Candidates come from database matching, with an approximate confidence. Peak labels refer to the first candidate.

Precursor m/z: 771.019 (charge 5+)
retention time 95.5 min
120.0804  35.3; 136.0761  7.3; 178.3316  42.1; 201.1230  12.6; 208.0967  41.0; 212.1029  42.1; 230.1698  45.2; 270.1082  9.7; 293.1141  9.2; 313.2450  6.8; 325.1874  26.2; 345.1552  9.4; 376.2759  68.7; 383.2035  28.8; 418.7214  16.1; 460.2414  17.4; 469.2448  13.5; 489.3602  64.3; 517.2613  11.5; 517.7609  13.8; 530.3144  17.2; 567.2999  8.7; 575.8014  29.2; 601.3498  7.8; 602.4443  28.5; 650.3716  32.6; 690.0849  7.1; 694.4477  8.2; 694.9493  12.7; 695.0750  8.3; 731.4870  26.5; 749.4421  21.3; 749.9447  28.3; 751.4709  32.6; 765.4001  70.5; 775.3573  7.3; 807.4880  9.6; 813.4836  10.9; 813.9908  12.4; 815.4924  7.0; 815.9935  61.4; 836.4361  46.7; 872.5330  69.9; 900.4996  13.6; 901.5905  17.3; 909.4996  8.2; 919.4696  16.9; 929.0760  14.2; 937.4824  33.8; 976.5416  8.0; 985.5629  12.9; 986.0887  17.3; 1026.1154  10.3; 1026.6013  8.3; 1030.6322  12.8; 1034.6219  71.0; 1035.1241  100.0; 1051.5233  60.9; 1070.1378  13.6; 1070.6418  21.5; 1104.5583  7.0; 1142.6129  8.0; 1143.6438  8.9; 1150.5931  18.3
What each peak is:
120.0804  immonium F
136.0761  immonium Y
212.1029  int PN
230.1698  intact tag
325.1874  int PNI
376.2759  y1
383.2035  b4^2+
418.7214  b5^2+
460.2414  b6-18^2+
469.2448  b6^2+
489.3602  y2
517.2613  b7-18^2+
517.7609  b7-18^2+ isotope
575.8014  b8^2+
601.3498  int ENK(+229.16)
602.4443  y3
650.3716  b3
690.0849  y14^3+
694.4477  y8^2+
694.9493  y8^2+ isotope
731.4870  y4
751.4709  y9^2+
765.4001  b4
815.9935  y10^2+
836.4361  b5
872.5330  y11^2+
901.5905  y6
919.4696  b6-18
929.0760  y12^2+
937.4824  b6
986.0887  y13^2+
1026.1154  y14-17^2+
1030.6322  y7
1034.6219  y14^2+
1035.1241  y14^2+ isotope
1051.5233  b7
1070.1378  y15^2+
1070.6418  y15^2+ isotope
1150.5931  b8
First choice: (+229.16)-YGK(+72.02)DATNVGDEGGFAPNILENK(+229.16)EGLELLK(+229.16) (likely)

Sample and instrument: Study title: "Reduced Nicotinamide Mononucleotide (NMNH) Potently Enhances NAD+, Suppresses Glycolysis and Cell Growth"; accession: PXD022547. The specimen is from Homo sapiens. Recorded for this sample: material: cultured cells. Enzyme used for proteolysis: trypsin. The instrument in this experiment was Orbitrap Fusion Lumos; ions were fragmented by HCD.